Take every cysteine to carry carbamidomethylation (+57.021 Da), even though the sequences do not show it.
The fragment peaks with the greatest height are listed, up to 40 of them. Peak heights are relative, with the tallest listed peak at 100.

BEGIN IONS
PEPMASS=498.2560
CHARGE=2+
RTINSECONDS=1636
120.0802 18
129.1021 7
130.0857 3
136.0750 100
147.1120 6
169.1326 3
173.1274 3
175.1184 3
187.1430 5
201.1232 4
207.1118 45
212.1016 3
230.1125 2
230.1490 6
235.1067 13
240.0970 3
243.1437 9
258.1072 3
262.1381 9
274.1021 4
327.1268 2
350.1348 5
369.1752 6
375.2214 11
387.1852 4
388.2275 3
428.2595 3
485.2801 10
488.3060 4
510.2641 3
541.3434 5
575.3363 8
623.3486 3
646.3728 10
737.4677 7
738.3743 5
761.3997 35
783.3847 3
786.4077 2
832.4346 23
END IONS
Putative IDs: {"YADASILDK": 0.99}
Modifications: none
Formula: C44H70N10O16
Mass error: +0.3 ppm
Matched intensity: 74%
Cleavages seen: 8 of 8
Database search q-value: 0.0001
Protein's organism: Caenorhabditis elegans
Precursor neutral mass: 994.497 Da
Order not shown by the fragments: none
Fragment assignments:
147.1120: y1
262.1381: y2
375.2214: y3
488.3060: y4
575.3363: y5
646.3728: y6
761.3997: y7
832.4346: y8
235.1067: b2
350.1348: b3
129.1021: y1-H2O
130.0857: y1-NH3
207.1118: a2
173.1274: int SI-CO
201.1232: int SI
258.1072: int ADA
274.1021: int DAS
387.1852: int DASI
136.0750: immonium Y

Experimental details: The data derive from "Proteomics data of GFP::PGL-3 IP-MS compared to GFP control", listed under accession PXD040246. The biological material was derived from Caenorhabditis elegans. Recorded for this sample: material: embryos; treatment: heat stress (26 °C); extract: GFP-Trap immunoprecipitation. Protein cleavage by trypsin. The measurements used Orbitrap Exploris 480 as the mass spectrometer and HCD for fragmentation.